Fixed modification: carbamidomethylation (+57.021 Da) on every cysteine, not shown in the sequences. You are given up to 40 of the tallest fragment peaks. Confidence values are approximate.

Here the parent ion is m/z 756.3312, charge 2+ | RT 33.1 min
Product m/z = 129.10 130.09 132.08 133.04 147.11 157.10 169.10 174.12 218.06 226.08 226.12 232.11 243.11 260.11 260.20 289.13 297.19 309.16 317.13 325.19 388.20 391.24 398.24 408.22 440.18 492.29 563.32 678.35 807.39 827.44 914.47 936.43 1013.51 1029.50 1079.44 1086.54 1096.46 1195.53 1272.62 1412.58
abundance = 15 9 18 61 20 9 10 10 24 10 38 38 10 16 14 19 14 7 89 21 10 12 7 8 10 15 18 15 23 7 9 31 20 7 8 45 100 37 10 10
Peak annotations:
129.10 → a2
130.09 → y1-NH3
133.04 → C(cam) immonium
147.11 → y1
157.10 → b2
218.06 → internal GC
232.11 → internal CV-CO
260.11 → internal CV
260.20 → y2
289.13 → a3
317.13 → b3
391.24 → y3
492.29 → y4
563.32 → y5
678.35 → y6
807.39 → y7
936.43 → y8
1079.44 → y9-NH3
1096.46 → y9
1195.53 → y10
1412.58 → y12
ID: VGCVCEEDATMIK
Confidence in the match: almost certain
Calculated mass: 1510.6466 Da | Precursor error: +0.8 ppm | Matched intensity: 68% | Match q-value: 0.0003 | Protein: Cytochrome c oxidase subunit 5B, mitochondrial-like (LOC116293576, A0A6P8HW62) | Stretches of unproven order: none

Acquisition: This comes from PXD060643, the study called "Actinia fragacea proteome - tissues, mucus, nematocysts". Sample: Actinia fragacea. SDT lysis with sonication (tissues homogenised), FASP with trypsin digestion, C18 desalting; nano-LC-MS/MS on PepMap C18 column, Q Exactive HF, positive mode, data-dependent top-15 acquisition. Conditions of this sample: extract: SDT buffer protein extract, trypsin digest. The protein sample was treated with trypsin for digestion. Instrument used: Q Exactive HF. Fragmentation used: HCD.